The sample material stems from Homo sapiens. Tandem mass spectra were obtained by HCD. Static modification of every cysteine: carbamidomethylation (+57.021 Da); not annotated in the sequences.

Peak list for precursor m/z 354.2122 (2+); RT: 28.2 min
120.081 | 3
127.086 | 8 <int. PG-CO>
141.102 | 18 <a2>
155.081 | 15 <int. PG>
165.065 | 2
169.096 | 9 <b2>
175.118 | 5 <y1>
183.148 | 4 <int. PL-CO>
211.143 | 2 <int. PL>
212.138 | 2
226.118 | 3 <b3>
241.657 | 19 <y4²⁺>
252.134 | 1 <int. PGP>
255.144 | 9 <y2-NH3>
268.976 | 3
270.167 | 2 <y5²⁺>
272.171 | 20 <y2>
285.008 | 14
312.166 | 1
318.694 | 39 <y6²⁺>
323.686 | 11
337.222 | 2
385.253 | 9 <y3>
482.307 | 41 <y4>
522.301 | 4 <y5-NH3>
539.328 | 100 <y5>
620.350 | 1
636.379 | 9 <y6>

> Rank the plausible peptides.
APGPLPR, 0.99